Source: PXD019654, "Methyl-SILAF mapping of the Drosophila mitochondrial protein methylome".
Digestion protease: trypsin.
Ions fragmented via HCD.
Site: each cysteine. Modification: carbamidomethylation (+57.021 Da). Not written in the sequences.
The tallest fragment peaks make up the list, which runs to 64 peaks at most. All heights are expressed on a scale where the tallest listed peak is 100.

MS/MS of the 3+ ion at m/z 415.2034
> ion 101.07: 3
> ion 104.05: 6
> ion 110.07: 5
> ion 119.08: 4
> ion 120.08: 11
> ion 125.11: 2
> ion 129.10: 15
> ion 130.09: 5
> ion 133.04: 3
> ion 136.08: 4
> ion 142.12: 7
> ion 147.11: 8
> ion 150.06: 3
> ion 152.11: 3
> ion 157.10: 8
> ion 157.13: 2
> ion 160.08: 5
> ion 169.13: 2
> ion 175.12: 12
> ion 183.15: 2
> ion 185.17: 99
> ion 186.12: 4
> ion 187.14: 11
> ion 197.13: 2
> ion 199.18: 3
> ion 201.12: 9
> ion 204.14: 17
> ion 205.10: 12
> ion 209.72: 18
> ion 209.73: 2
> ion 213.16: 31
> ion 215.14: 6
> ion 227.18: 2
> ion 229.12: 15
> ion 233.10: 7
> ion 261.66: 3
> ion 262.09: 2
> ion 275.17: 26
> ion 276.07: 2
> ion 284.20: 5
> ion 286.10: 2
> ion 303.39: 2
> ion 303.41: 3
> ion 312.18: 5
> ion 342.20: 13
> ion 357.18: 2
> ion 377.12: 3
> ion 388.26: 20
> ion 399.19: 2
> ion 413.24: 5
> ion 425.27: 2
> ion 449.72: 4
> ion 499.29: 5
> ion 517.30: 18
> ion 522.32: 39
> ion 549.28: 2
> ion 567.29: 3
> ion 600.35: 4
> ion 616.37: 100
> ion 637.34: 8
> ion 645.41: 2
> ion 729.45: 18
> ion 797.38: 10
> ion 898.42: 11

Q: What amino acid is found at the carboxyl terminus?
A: The residue is arginine (R).

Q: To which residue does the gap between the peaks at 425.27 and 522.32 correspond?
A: Observed 97.05, residue mass 97.05, matched to proline (P).

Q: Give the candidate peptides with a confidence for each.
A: LTMTCDPIHR, near certain

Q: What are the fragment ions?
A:
- 104.05: immonium M
- 110.07: immonium H
- 133.04: immonium C(cam)
- 175.12: y1
- 187.14: a2
- 197.13: b2-18
- 215.14: b2
- 261.66: y4(2+)
- 312.18: y2
- 399.19: y6(2+)
- 425.27: y3
- 449.72: y7(2+)
- 522.32: y4
- 637.34: y5
- 797.38: y6
- 898.42: y7
Likely co-fragmented peptide: VIVEIAGK/2 at m/z 414.76, with y1 147.11, y2 204.14, b2 213.16, y3 275.17, y4 388.26, y5 517.30, y6 616.37, y7 729.45